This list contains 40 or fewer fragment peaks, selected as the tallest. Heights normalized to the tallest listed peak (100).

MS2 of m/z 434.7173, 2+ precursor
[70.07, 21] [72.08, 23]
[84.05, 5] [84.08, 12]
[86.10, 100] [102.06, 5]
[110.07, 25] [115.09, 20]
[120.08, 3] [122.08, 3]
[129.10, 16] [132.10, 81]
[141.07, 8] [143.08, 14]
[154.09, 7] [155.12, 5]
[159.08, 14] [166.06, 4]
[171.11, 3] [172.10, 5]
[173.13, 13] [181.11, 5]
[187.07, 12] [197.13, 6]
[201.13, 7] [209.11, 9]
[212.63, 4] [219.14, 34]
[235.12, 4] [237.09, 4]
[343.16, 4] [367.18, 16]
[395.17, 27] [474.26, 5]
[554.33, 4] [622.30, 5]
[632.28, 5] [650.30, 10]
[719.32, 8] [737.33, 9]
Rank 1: GEAHPSASL, 0.99
Modifications: none
Share of listed intensity explained: 73%
Cleavages seen: 4 of 8
Protein match: Transmembrane protein 209 (TMEM209, Q96SK2)
Position in protein: 4-12
Taxon: Homo sapiens
Neutral mass: 867.420 Da
Stretches of unproven order: G1-E2, A3-H4, P5-A7
Peak assignments:
m/z 86.10: imm L/I
m/z 132.10: y1
m/z 219.14: y2
m/z 395.17: b4
m/z 110.07: imm H
m/z 70.07: imm P
m/z 367.18: a4
m/z 159.08: a2
m/z 187.07: b2
m/z 650.30: b7
m/z 737.33: b8
m/z 209.11: int(AH)
m/z 719.32: b8-H2O
m/z 201.13: y2-H2O
m/z 632.28: b7-H2O
m/z 102.06: imm E
m/z 622.30: a7
m/z 84.05: imm E-H2O
m/z 474.26: y5
m/z 181.11: int(AH-CO)
m/z 235.12: int(HP)
m/z 343.16: int(PSAS)

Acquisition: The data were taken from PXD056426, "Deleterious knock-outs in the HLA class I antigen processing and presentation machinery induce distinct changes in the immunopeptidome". Material from Homo sapiens was analysed. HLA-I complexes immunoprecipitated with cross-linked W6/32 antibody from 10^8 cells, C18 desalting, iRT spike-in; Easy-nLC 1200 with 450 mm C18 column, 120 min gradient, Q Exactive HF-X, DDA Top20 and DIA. The sample: strain: HAP1; material: cultured cells; extract: HLA class I immunopeptides (W6/32 immunoprecipitation). The analysis was done without digesting the sample with a protease. Fragmentation type: HCD.